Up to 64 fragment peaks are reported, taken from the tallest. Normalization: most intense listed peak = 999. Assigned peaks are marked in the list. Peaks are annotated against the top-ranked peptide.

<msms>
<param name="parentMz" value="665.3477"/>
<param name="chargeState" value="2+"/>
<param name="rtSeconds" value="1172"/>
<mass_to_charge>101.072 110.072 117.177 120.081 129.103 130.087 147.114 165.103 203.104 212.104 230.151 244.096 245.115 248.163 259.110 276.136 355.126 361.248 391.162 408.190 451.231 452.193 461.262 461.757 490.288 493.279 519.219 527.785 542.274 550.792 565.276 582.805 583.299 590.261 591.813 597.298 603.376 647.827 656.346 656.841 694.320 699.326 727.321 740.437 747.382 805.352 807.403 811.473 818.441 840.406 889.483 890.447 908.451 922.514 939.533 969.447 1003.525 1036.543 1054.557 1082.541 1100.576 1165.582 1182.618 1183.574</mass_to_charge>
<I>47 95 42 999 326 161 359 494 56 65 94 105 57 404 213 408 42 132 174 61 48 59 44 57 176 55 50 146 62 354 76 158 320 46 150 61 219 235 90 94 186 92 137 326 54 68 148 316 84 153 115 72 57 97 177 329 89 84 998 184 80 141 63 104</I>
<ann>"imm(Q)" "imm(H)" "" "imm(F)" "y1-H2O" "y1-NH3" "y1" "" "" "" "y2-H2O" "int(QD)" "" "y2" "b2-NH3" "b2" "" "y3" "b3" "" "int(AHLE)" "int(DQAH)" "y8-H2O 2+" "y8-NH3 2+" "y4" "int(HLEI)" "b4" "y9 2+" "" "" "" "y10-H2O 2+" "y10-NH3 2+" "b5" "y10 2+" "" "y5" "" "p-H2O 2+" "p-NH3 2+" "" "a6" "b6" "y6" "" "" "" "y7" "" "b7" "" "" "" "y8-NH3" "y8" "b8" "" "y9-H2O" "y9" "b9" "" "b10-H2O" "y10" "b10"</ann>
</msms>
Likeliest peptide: FQDQAHLEITK, probability 99%
Mods: none | Calculated mass: 1328.6725 Da | Bond coverage: 10 of 10 | Protein match: Carbon monoxide dehydrogenase (SAMN02745219_00981, A0A1M6DNC7) | Location: 475-485 | Precursor neutral mass: 1328.681 Da | Specificity: one end was not made by the enzyme

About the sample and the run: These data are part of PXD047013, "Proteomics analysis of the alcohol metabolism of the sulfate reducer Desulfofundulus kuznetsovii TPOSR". The sample comes from Desulfofundulus sp. TPOSR. Sample details: strain: TPOSR (DSM 110707); genome: GCF_011393055.1; material: cells; treatment: methanol (20 mM) as electron donor; time: mid-exponential phase. Digestion enzyme: trypsin. The fragmentation method was HCD, and the measurements were made on Orbitrap Exploris 480.